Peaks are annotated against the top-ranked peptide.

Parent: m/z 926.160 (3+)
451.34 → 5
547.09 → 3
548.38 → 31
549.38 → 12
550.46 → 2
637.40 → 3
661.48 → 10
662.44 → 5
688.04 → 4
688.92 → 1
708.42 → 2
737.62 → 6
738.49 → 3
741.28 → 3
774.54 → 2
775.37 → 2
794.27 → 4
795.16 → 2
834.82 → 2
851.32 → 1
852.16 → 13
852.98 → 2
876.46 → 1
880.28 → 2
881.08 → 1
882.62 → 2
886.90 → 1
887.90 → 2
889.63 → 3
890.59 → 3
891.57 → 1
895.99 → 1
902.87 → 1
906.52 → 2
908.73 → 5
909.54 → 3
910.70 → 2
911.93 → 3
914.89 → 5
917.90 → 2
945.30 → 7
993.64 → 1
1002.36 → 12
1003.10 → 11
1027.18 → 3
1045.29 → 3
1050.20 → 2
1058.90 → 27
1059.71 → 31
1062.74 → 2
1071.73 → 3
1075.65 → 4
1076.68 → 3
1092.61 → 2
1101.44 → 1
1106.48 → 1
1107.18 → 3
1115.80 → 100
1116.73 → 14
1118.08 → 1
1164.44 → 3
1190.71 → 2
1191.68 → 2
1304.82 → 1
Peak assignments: 451.34: y1; 548.38: y2; 549.38: y2 13C; 661.48: y3; 662.44: y3 13C; 688.04: b10 2+; 737.62: b11 2+; 774.54: y4; 889.63: y5; 1002.36: b16 2+; 1058.90: b17 2+; 1075.65: y7; 1076.68: y7 13C
Putative IDs:
1. (+304.21)-THAGPNSEFEVLDGEDILPK(+304.21) | 99%
Modifications: a TMTpro tag on the N-terminus and a TMTpro tag on K20
Molecular formula: C111[13C]14H196N26[15N]4O40
Monoisotopic mass: 2775.4576 Da
Explained intensity: 31%
Cleavages seen: 8 of 19
Order not fixed by the main ion series: T1-E10, L12-D13, G14-E15

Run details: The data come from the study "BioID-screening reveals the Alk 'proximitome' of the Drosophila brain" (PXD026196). The analysed material came from Drosophila melanogaster. Experimental condition: material: larval brain; extract: streptavidin pull-down of biotinylated proteins. The proteins were cleaved with trypsin. Fragmentation was carried out by CID, with Orbitrap Fusion Lumos as the instrument. Fragment tolerance: 0.5 m/z.